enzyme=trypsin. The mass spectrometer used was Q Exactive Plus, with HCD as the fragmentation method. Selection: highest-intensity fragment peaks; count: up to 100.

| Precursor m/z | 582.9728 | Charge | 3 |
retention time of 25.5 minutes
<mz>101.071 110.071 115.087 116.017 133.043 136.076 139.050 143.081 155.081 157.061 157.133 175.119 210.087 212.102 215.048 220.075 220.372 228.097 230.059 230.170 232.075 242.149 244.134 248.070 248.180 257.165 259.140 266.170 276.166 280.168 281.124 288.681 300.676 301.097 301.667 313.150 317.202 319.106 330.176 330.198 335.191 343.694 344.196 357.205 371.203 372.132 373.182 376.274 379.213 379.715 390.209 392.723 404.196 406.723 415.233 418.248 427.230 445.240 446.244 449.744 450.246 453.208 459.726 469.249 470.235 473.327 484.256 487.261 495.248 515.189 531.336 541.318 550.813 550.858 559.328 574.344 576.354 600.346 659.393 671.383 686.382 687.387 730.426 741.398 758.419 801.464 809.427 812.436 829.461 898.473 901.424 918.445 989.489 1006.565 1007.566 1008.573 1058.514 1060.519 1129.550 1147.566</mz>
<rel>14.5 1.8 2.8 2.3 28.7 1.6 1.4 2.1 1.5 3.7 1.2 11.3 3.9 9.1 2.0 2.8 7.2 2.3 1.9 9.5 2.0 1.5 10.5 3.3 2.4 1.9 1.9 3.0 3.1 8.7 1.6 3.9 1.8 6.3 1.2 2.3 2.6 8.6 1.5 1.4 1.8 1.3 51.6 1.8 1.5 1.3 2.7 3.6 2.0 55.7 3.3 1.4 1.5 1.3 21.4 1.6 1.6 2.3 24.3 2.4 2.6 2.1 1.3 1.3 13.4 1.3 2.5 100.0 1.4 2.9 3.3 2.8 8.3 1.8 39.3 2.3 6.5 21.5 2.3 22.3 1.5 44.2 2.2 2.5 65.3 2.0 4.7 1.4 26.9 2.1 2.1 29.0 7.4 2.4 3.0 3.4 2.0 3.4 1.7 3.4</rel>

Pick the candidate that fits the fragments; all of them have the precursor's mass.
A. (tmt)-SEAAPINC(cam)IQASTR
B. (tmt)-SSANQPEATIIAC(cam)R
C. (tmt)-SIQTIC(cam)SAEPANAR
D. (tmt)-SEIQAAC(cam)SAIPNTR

D. Tally of matched b and y ions: 4 for A, 2 for B, 3 for C and 21 for D.

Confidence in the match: confident
Ion assignments: y4 at 487.261 | b5 at 758.419 | y7++ at 379.715 | b4 at 687.387 | b3 at 559.328 | y8 at 918.445 | imm. C(cam) at 133.043 | b6 at 829.461 | b2 at 446.244 | y6 at 671.383 | y5 at 600.346 | imm. Q at 101.071 | y4-NH3 at 470.235 | y1 at 175.119 | y4++ at 244.134 | intact tag at 230.170 | int. PN at 212.102 | int. AC(cam)S at 319.106 | b7 at 989.489 | int. AC(cam)S-H2O at 301.097 | b9 at 1147.566 | y10 at 1060.519 | a3 at 531.336 | int. C(cam)S at 248.070 | y3 at 390.209 | y2 at 276.166 | int. AA-CO at 115.087 | int. C(cam)S-CO at 220.075 | b3-H2O at 541.318 | y3-NH3 at 373.182 | b1 at 317.202 | b5-NH3 at 741.398 | a4 at 659.393 | int. PNT at 313.150 | a5 at 730.426 | int. AA at 143.081 | y8-NH3 at 901.424 | b8-H2O at 1058.514 | int. AC(cam) at 232.075 | a6 at 801.464 | y2-NH3 at 259.140 | int. C(cam)S-H2O at 230.059 | y5++ at 300.676 | b9-H2O at 1129.550 | a2 at 418.248 | int. IQ at 242.149 | y9++ at 495.248 | b6-NH3 at 812.436 | y8++ at 459.726 | y4-H2O at 469.249